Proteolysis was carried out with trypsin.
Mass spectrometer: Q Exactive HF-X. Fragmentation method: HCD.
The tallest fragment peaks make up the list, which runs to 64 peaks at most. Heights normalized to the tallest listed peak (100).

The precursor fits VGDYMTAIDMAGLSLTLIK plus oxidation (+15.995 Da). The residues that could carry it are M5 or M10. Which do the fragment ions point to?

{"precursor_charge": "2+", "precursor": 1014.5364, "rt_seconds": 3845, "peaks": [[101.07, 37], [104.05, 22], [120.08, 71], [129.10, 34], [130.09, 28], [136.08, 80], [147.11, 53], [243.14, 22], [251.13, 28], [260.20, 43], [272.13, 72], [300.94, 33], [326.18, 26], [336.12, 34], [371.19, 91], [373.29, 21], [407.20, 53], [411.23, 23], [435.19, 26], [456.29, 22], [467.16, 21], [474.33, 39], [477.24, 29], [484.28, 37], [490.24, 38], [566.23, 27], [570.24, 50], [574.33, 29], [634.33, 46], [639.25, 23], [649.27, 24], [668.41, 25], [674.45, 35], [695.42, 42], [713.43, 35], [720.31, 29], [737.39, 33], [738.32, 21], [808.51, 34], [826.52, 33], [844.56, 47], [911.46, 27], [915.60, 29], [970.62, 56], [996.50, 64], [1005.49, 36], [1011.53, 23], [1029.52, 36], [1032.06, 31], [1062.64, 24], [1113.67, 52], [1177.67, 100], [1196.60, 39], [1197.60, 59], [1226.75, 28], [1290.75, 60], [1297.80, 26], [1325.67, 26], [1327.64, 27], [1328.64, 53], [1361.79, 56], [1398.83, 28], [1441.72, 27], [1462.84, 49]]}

The observation of y(11) at 1177.67, y(12) at 1290.75 and y(13) at 1361.79 is consistent with M10 and inconsistent with M5. The site turns out to be M10: VGDYMTAIDM[+15.9949]AGLSLTLIK.

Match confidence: very high, 99%
Interpreted peaks:
ion	m/z
imm. M	104.05
a(2)	129.10
y(1)-NH3	130.09
imm. Y	136.08
y(1)	147.11
y(2)	260.20
b(3)	272.13
internal GDY	336.12
y(3)	373.29
a(4)	407.20
b(4)	435.19
y(4)	474.33
b(5)	566.23
b(6)-H2O	649.27
y(6)	674.45
b(7)-H2O	720.31
b(7)	738.32
y(8)	844.56
y(9)	915.60
y(10)	1062.64
y(11)-CH4SO	1113.67
y(11)	1177.67
y(12)-CH4SO	1226.75
y(12)	1290.75
y(13)-CH4SO	1297.80
y(13)	1361.79
y(14)-CH4SO	1398.83
y(14)	1462.84
Another precursor seems to contribute: QASNWLMGEVSAYLNSEK [z=2] - y(4) 477.24, y(8) 911.46, y(11) 1196.60, y(12) 1327.64